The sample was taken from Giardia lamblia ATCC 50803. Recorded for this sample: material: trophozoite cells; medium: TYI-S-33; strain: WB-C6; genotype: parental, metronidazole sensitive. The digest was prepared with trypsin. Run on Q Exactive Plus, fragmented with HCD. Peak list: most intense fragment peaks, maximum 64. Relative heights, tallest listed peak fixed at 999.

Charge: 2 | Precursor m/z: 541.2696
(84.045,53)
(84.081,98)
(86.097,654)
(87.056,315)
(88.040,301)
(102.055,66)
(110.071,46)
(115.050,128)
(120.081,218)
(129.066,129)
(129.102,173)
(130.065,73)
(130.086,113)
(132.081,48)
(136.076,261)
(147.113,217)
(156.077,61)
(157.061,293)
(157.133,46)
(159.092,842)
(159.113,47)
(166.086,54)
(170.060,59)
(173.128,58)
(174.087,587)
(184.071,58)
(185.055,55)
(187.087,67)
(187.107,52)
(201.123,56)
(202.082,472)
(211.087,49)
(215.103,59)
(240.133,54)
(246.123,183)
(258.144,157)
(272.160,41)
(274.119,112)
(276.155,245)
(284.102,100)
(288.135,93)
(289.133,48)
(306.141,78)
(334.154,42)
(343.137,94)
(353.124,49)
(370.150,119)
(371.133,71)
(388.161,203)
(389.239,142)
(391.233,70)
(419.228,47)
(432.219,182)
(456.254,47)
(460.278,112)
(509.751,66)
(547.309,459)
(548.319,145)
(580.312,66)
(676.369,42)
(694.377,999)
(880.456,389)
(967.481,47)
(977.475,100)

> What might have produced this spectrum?
NSWFSAIEK
Probability correct: 0.99
Could also be: none

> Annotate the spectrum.
694.377 (y6), 159.092 (Imm-W), 86.097 (Imm-L/I), 174.087 (a2), 202.082 (b2), 547.309 (y5), 880.456 (y7), 87.056 (a1), 276.155 (y2), 120.081 (Imm-F), 147.113 (y1), 388.161 (b3), 246.123 (internal SW-CO), 432.219 (y7-NH3^2+), 129.102 (y1-H2O), 258.144 (y2-H2O), 389.239 (y3), 370.150 (b3-H2O), 130.086 (y1-NH3), 274.119 (internal SW), 460.278 (y4), 84.081 (Imm-K-NH3), 371.133 (b3-NH3), 102.055 (Imm-E), 184.071 (b2-H2O), 185.055 (b2-NH3), 84.045 (Imm-E-H2O), 419.228 (internal FSAI), 967.481 (y8), 334.154 (internal WF), 676.369 (y6-H2O), 272.160 (internal SAI)

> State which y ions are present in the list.
y1, y2, y3, y4, y5, y6, y7 and y8.

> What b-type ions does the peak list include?
b2 and b3.

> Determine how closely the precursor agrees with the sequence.
Calculation gives m/z 541.2693, hence an error of +0.6 ppm.